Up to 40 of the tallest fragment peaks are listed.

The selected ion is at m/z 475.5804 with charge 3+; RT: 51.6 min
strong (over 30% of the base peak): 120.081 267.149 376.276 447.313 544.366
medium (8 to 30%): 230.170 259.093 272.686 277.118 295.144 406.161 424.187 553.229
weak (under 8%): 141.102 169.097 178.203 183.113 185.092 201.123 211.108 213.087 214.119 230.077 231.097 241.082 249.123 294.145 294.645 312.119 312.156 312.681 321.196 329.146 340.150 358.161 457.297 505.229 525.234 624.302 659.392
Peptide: FFEEVNDPAK[+229.1629]
Match confidence: confident, 99%
Runners-up: none close
Modified residues: a TMT 6/10/11-plex tag on K10; Elemental formula: C63[13C]4H98N13[15N]O20; Theoretical neutral mass: 1423.7186 Da; Explained intensity: 93%; Order taken from the database: V5-N6
Labelled peaks: 120.081: imm. F, 141.102: int PA-CO, 169.097: int PA, 185.092: int DP-CO, 213.087: int DP, 214.119: int VN, 230.077: int ND, 230.170: intact tag, 231.097: int EE-CO, 241.082: int EE-H2O, 249.123: int FE-CO, 259.093: int EE, 267.149: a2, 272.686: y3 2+, 277.118: int FE, 295.144: b2, 321.196: y4-H2O 2+, 329.146: int VND, 340.150: int EEV-H2O, 358.161: int EEV, 376.276: y1, 406.161: int FEE, 424.187: b3, 447.313: y2, 505.229: int FEEV, 525.234: a4, 544.366: y3, 553.229: b4, 659.392: y4

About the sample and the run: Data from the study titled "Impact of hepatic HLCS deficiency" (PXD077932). organism=Mus musculus. Recorded for this sample: run type: fraction series; material: liver; genotype: Hlcs floxed; time: 24 h fasted; tmt mix: eGFP-injected control and iCre-injected Hlcs liver knockout; fraction: 20. Peptides were generated by digestion with trypsin. Recorded with HCD fragmentation (instrument: Orbitrap Fusion Lumos).